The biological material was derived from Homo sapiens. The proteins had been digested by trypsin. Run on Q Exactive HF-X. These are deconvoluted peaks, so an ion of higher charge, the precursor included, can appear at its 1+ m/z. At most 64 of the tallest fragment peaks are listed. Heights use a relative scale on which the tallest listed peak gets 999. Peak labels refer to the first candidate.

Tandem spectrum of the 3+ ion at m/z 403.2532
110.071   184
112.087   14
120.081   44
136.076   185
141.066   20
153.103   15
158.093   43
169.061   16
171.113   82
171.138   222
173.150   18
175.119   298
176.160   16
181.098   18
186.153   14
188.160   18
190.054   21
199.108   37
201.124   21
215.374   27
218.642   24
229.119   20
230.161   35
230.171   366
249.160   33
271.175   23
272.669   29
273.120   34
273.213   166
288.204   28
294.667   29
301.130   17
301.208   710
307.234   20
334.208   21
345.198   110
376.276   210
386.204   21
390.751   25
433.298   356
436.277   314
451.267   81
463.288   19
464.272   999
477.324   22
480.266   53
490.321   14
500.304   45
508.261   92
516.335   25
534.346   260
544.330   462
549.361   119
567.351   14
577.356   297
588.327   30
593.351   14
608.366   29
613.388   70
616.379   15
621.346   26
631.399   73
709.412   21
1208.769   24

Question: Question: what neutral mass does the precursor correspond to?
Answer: 1206.738 Da, which is the difference m/z − 1.00728 multiplied by 3.

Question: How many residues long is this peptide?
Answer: It contains 7 residues.

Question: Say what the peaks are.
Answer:
136.076 → Imm-Y
171.113 → int. PT-28
181.098 → int. PT-18
199.108 → int. PT
230.171 → cleaved tag
273.213 → a1
301.208 → b1
376.276 → y1
433.298 → y2
436.277 → a2
464.272 → b2
516.335 → y3-18
534.346 → y3
549.361 → a3
577.356 → b3
613.388 → y4-18
631.399 → y4

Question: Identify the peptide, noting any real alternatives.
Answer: (tmt)-AYLPTGK(tmt), 0.98